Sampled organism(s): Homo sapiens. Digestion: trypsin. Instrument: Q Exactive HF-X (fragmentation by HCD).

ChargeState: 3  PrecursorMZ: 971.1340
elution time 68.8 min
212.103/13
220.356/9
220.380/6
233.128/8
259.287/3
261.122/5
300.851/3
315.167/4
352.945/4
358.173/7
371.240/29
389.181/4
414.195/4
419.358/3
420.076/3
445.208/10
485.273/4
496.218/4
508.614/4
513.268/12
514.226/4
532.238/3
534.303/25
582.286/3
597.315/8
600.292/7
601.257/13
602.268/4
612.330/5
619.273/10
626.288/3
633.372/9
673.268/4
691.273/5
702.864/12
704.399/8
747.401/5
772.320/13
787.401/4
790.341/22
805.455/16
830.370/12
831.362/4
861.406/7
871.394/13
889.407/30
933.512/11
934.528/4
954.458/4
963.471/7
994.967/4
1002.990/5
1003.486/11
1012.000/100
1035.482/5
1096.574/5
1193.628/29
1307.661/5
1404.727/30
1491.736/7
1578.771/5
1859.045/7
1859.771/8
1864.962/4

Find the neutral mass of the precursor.
2910.380 Da. Working: subtract the proton mass 1.00728 from the m/z, then multiply by 3.

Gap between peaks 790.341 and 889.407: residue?
The residue mass of valine (V) is 99.068, which matches the gap of 99.066.

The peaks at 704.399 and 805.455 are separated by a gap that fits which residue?
The gap amounts to 101.056; the matching residue is threonine (T) at residue mass 101.048.

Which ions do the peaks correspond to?
* 1012.000 = y18++
* 889.407 = b10
* 1404.727 = y12
* 371.240 = y3
* 1193.628 = y10
* 534.303 = y4
* 790.341 = b9
* 805.455 = y7
* 212.103 = internal PN
* 772.320 = b9-H2O
* 871.394 = b10-H2O
* 513.268 = internal PTSGAV
* 702.864 = y12++
* 933.512 = y8
* 1003.486 = y18-NH3++
* 445.208 = internal PPYS
* 619.273 = internal PPYSSS
* 633.372 = y5
* 704.399 = y6
* 597.315 = y10++
* 233.128 = internal PY-CO
* 358.173 = internal PPY
* 963.471 = y17++
* 861.406 = a10
* 1491.736 = y13
* 1096.574 = y9
* 1002.990 = y18-H2O++
* 1578.771 = y14
* 1307.661 = y11
* 261.122 = internal PY
* 389.181 = internal PYQ
* 315.167 = internal SGAV
* 954.458 = y17-H2O++
* 414.195 = internal PTSGA
* 532.238 = internal PPYSS

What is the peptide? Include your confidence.
VSCSPTSGAVPPYSSSPNPYQTAVYPVR
Probability correct: 0.99
Also possible: n/a